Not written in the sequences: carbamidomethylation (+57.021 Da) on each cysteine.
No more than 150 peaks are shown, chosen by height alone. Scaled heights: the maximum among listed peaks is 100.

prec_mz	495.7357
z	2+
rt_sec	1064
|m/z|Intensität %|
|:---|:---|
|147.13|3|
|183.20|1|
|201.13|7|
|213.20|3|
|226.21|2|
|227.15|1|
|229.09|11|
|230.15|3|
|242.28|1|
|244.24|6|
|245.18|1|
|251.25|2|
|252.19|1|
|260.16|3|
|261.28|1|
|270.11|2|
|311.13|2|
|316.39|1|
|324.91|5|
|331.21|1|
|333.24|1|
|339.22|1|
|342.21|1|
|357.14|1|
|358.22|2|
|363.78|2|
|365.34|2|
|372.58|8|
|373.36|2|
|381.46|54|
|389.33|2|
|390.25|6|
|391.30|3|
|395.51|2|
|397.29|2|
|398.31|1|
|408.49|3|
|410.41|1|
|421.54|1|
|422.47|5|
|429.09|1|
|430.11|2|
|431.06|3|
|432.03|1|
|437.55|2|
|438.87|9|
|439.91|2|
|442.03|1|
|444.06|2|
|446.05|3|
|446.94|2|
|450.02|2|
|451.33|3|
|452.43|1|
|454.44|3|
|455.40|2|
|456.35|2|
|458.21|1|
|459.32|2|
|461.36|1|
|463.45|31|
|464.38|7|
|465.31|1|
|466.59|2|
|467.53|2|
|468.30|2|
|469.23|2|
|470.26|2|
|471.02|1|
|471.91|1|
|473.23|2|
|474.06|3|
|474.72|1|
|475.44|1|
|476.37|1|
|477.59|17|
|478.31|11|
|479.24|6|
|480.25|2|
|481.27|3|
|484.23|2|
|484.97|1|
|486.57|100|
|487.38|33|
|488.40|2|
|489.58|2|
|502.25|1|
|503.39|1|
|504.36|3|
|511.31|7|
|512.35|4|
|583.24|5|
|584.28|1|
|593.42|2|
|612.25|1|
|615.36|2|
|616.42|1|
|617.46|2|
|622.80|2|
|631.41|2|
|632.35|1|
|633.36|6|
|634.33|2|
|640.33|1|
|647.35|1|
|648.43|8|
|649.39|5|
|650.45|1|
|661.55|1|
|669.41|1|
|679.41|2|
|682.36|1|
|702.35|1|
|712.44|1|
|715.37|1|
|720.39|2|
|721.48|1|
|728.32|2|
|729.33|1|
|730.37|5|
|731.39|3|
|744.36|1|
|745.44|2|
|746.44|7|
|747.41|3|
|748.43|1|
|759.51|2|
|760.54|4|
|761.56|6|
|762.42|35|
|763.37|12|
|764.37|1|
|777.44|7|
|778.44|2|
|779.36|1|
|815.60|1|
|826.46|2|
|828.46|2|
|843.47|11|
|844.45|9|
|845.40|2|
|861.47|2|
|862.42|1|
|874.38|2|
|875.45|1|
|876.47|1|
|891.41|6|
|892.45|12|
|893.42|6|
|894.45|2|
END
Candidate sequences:
1. M[Oxidation]PLEMEPK, almost certain, 98%
Formula: C42H71N9O14S2 | Calculated mass: 989.4562 Da | Explained intensity: 23%
Assigned peaks:
ion	m/z
precursor-18^2	486.57
y7	843.47
b7	844.45
y6	746.44
y5	633.36
y2	244.24
y4	504.36
b6	747.41
y1	147.13
y5 M+1	634.33
b7 M+1	845.40
b4-18	469.23
b6 M+1	748.43

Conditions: The mass spectrometer used was Orbitrap Fusion ETD, with CID as the fragmentation method. Fragment masses are of low resolution, good to about 0.5 m/z. Origin: chemical peptide synthesis.